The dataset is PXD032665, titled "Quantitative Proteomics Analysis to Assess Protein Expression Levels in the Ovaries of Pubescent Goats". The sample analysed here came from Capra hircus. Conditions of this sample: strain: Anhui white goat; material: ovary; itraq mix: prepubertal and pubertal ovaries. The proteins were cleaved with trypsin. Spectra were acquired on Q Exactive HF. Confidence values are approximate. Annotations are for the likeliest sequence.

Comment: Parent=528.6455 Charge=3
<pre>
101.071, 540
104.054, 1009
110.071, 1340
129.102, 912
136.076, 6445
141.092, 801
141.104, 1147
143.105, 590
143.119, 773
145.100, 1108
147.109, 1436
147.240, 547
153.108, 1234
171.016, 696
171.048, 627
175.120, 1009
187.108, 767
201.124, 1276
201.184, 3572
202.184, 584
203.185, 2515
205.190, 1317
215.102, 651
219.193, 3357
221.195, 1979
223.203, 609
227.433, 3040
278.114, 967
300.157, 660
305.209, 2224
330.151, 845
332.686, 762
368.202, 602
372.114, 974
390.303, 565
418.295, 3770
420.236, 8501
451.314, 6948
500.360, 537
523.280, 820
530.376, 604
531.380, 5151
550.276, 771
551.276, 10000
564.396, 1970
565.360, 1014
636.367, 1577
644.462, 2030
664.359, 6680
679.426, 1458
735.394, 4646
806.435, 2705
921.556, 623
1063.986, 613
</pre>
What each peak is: 451.314 [y(1) +K(itraq8)], 564.396 [y(2) +L], 679.426 [y(3) +D], 420.236 [b(1) +(itraq8)-D], 551.276 [b(2) +M], 664.359 [b(3) +I], 735.394 [b(4) +A], 806.435 [b(5) +A], 523.280 [a(2)], 636.367 [a(3)], 187.108 [int. VD-CO], 215.102 [int. VD], 104.054 [immonium M], 305.209 [whole tag]
Candidate: (itraq8)-DMIAAVDLK(itraq8)
Confidence: 99%
Molecular formula: C56[13C]14H122N16[15N]2O20S
Measured neutral mass: 1582.915 Da
Order not shown by the fragments: none